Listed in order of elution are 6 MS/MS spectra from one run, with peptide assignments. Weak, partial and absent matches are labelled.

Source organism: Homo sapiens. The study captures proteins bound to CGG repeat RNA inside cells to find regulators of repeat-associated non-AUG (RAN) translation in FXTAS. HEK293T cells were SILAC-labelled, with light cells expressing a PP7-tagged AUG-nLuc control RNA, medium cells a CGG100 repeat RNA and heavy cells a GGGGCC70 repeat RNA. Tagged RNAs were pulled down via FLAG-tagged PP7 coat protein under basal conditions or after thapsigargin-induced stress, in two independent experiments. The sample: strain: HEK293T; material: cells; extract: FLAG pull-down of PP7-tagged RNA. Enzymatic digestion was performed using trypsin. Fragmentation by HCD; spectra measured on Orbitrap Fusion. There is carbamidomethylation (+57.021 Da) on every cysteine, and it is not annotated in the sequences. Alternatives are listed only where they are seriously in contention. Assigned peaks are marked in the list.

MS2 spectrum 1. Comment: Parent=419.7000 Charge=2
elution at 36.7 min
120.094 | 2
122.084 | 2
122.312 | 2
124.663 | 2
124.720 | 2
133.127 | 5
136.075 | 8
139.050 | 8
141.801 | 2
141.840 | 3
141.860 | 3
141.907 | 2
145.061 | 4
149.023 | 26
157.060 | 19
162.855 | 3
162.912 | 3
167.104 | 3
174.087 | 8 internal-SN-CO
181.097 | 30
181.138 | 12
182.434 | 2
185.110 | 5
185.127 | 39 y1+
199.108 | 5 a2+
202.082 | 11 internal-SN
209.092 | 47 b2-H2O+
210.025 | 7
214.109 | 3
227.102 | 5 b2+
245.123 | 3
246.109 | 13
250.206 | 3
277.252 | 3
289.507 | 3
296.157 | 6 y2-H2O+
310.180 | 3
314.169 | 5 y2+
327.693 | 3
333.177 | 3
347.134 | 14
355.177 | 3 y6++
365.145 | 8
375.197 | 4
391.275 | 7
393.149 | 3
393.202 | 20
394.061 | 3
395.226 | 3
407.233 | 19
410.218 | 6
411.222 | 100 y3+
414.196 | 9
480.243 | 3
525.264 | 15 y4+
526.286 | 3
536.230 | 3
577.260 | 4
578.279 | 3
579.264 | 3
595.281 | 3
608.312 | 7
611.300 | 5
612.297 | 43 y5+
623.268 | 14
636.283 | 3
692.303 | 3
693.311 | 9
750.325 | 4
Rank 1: EPSNPER(+10.01) - 0.99
Mods: a heavy SILAC label on R7; Backbone bonds with an ion: 6 of 6

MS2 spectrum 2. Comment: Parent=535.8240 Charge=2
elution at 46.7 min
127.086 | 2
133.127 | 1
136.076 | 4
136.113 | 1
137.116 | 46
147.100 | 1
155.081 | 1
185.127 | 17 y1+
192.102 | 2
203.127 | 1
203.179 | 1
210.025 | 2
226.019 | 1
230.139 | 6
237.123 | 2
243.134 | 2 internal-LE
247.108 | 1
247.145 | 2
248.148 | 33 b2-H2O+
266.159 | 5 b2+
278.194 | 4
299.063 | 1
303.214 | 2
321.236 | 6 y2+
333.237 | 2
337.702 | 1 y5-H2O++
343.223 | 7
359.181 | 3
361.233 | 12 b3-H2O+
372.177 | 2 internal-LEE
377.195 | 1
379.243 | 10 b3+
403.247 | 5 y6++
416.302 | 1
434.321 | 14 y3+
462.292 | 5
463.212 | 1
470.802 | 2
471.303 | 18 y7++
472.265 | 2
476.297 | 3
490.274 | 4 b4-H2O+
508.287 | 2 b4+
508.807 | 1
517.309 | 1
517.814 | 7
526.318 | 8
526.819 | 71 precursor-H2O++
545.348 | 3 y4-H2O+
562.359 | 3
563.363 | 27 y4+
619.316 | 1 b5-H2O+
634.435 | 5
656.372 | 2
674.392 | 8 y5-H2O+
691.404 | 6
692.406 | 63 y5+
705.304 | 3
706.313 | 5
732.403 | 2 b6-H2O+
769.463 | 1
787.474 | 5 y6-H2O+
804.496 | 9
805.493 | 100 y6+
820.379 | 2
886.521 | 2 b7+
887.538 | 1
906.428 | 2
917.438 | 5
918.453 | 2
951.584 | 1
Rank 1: EK(+8.01)LEELK(+8.01)R(+10.01) - 0.99
Mods: a heavy SILAC label on K2, a heavy SILAC label on K7 and a heavy SILAC label on R8; Backbone bonds with an ion: 7 of 7

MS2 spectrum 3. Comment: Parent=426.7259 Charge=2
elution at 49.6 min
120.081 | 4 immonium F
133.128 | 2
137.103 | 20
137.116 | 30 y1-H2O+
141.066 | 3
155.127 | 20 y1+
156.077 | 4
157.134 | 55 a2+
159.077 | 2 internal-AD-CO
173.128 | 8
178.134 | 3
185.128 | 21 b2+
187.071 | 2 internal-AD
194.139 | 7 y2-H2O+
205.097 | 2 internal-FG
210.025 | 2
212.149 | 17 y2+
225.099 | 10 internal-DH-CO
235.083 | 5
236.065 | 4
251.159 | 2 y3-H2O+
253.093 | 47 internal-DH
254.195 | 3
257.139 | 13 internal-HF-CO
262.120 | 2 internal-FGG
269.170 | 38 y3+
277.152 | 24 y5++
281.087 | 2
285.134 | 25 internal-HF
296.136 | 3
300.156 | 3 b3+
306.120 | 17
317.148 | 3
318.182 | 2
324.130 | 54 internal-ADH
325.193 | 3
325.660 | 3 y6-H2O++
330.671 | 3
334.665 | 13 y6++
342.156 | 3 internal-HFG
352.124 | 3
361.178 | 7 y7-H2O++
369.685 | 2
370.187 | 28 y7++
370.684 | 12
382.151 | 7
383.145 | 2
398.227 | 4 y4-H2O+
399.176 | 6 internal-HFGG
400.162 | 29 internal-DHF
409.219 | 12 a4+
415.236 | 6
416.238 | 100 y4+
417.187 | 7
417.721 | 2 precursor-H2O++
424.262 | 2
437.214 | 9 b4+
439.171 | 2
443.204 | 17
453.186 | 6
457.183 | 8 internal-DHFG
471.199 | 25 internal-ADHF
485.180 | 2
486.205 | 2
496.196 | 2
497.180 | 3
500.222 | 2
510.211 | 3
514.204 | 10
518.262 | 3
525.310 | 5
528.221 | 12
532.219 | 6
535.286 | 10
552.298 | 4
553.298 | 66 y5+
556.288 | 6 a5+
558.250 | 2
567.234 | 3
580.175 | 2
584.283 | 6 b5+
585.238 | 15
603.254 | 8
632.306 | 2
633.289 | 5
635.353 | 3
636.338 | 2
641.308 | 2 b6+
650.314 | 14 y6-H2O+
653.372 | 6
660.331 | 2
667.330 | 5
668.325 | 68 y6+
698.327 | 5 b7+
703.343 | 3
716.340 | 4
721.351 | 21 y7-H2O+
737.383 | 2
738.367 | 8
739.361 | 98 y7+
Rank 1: LADHFGGK(+8.01) - 0.99
Mods: a heavy SILAC label on K8; Backbone bonds with an ion: 7 of 7

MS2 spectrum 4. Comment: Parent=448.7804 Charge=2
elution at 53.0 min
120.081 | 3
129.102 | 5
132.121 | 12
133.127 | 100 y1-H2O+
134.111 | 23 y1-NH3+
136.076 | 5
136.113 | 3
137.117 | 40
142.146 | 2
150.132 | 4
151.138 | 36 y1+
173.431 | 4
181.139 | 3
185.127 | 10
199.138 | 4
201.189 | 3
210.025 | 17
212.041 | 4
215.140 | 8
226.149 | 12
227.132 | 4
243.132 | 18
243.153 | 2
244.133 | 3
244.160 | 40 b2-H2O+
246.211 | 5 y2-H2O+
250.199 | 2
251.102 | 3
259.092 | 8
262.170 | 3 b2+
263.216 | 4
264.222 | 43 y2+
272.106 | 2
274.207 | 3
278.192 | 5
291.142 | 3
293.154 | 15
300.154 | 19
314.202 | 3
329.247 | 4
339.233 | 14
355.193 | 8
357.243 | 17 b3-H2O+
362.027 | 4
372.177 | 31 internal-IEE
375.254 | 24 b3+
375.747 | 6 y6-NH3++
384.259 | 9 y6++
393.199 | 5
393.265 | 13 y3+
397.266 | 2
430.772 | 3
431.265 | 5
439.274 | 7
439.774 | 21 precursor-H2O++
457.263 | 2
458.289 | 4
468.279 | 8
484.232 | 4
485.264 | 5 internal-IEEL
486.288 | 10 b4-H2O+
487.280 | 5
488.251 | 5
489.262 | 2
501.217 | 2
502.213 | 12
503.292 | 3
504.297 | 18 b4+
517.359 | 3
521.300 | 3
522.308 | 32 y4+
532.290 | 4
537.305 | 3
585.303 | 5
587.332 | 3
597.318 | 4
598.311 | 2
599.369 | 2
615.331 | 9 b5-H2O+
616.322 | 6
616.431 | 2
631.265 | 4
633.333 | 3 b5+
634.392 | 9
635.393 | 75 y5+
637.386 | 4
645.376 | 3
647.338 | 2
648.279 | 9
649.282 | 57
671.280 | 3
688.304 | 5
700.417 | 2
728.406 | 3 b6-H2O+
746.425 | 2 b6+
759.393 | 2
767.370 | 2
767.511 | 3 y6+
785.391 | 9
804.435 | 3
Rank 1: EK(+4.03)IEELK(+4.03) - 0.75

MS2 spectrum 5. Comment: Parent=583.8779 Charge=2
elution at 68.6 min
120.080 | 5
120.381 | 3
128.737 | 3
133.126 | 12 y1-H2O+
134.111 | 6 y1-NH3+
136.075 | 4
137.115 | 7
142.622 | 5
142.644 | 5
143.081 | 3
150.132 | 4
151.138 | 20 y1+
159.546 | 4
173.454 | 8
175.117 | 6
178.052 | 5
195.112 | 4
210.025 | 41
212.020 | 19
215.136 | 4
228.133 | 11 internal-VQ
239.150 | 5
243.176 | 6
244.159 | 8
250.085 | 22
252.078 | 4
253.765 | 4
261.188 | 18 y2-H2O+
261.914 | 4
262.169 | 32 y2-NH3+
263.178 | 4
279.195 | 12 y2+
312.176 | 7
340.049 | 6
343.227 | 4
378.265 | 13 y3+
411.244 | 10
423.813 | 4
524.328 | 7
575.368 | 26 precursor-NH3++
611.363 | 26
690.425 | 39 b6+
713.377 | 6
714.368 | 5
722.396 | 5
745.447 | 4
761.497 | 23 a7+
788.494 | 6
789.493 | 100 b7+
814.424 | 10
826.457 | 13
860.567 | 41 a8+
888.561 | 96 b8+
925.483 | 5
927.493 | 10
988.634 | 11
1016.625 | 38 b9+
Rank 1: IR(+6.02)ELTAVVQK(+4.03) - 0.60

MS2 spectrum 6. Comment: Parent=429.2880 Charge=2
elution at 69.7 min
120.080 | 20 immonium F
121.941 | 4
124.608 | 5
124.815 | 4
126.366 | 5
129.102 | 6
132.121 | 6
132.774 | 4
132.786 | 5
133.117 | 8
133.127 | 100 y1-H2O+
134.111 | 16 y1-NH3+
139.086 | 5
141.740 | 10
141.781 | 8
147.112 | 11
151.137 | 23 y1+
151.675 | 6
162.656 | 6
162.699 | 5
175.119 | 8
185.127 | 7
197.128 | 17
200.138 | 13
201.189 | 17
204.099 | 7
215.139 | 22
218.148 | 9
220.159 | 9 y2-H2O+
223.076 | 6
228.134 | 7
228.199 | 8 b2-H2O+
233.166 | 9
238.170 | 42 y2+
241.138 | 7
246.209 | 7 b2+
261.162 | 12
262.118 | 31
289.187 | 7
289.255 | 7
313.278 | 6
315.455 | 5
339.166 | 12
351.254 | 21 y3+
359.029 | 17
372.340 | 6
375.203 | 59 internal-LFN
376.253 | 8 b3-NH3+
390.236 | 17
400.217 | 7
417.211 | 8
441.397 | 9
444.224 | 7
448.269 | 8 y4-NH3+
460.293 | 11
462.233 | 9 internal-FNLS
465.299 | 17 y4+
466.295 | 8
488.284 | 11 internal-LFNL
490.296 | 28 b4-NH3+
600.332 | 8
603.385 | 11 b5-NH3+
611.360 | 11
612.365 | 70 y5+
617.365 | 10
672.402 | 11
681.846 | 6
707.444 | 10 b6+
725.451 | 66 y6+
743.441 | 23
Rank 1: K(+4.03)LFNLSK(+4.03) - 0.99
Mods: a SILAC label on K1 and a SILAC label on K7; Backbone bonds with an ion: 6 of 6